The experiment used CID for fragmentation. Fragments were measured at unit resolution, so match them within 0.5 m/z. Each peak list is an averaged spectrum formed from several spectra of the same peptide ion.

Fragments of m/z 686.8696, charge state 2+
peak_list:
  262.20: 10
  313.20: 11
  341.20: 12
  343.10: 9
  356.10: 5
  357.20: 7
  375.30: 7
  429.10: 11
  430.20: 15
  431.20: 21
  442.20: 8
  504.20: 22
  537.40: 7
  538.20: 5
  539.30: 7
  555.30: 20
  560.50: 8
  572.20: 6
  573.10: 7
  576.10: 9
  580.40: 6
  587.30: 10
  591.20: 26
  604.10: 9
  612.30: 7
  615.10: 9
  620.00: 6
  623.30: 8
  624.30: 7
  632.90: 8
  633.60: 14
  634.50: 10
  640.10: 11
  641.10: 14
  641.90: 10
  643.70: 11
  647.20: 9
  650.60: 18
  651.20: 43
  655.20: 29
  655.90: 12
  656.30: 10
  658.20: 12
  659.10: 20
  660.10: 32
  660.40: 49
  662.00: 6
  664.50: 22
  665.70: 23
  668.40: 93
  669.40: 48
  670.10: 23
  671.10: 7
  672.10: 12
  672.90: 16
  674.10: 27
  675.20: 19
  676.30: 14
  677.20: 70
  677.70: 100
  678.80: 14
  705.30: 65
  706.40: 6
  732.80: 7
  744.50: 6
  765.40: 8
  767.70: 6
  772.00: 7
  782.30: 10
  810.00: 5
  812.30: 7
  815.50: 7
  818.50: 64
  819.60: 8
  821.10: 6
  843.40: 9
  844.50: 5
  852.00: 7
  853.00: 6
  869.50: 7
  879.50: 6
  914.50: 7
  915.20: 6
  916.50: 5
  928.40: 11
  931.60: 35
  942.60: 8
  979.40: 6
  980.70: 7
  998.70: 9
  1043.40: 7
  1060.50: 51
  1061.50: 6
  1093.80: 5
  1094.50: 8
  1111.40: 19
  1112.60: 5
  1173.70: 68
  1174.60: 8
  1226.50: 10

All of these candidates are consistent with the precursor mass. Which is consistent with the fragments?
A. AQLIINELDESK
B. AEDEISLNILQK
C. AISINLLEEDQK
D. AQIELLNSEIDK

The answer is D. How many b and y ions does each candidate match? 9 for A, 6 for B, 3 for C and 20 for D.

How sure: 99%
Matched peaks:
  262.20 y2
  313.20 b3
  357.20 y3-H2O
  375.30 y3
  442.20 b4
  504.20 y4
  537.40 b5-H2O
  555.30 b5
  587.30 y10++
  591.20 y5
  668.40 b6
  669.40 b6 iso1
  677.70 parent-H2O++
  705.30 y6
  706.40 y6 iso1
  765.40 b7-NH3
  782.30 b7
  818.50 y7
  819.60 y7 iso1
  869.50 b8
  914.50 y8-NH3
  931.60 y8
  1060.50 y9
  1061.50 y9 iso1
  1094.50 b10-NH3
  1111.40 b10
  1112.60 b10 iso1
  1173.70 y10
  1174.60 y10 iso1
  1226.50 b11